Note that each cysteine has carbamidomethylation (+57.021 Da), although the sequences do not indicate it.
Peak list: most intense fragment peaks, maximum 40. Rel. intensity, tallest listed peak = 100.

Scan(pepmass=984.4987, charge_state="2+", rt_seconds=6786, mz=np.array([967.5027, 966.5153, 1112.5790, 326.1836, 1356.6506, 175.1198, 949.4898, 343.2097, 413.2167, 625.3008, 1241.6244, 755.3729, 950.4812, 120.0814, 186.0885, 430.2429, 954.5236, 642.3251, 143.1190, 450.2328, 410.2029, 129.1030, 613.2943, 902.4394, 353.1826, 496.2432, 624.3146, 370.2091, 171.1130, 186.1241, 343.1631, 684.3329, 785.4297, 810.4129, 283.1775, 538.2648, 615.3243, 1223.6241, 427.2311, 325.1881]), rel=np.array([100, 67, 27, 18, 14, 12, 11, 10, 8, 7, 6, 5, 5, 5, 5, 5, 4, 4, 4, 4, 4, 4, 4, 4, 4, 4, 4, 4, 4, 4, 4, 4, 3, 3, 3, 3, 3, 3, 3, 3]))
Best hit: GLLDNVDEPLFAAYSTSR (confidence 90%)
Mods: none
Formula: C87H134N22O30
Theoretical neutral mass: 1966.9636 Da
Precursor mass error: +9.8 ppm
Explained intensity: 26%
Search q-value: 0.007
Neutral mass: 1966.983 Da
Order not fixed by the main ion series: G1-L2, L3-V6, P9-L10, S15-S17
Ion assignments:
mz,ion
1112.58,y_10
1356.65,y_12
175.12,y_1
1241.62,y_11
755.37,y_7
120.08,immonium F
143.12,a_2
450.23,y_4
613.29,y_5
902.44,y_8
496.24,b_5-NH3
171.11,b_2
343.16,int(LDN)
684.33,y_6
1223.62,y_11-H2O

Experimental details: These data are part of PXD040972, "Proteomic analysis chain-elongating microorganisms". Experimental condition: organism: Clostridium kluyveri-dominated enrichment culture; material: cell pellet; medium: mineral medium. Proteins were digested with trypsin. Instrument used: Q Exactive. Fragmentation used: HCD.